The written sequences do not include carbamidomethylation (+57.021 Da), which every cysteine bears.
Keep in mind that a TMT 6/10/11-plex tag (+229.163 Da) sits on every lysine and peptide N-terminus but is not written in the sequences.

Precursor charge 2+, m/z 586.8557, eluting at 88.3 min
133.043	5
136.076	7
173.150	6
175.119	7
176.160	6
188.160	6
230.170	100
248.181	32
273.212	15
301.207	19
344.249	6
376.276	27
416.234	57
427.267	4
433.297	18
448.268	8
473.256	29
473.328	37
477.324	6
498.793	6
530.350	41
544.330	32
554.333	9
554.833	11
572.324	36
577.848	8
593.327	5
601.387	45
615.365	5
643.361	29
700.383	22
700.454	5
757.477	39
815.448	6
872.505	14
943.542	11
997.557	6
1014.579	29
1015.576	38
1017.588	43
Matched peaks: y1 (376.276), y2 (473.328), y3 (530.350), y4 (601.387), y5 (700.454), y6 (757.477), y7 (872.505), b1 (301.207), b2 (416.234), b3 (473.256), b4 (572.324), b5 (643.361), b6 (700.383), a1 (273.212), a4 (544.330), a5 (615.365), parent-H2O++ (577.848), intact tag (230.170)
Candidate: ADGVAGPK (confidence 0.99)
Elemental formula: C46[13C]8H91N11[15N]2O15; Calculated monoisotopic mass: 1171.6967 Da; Error: +0.2 ppm; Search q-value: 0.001; Source protein: Collagen alpha-1(I) chain (COL1A1, P02452); Taxon: Homo sapiens; Stretches of unproven order: none

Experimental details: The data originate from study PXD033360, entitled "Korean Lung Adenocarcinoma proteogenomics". The sample was prepared from Homo sapiens. Sample conditions: material: lung tissue; clinical group: never-smoker lung adenocarcinoma without EGFR or ALK alteration; extract: tryptic peptides, high-pH reversed-phase fraction, global proteome; fraction: 10. The digest was prepared with trypsin. The mass spectrometer used was Q Exactive, with HCD as the fragmentation method.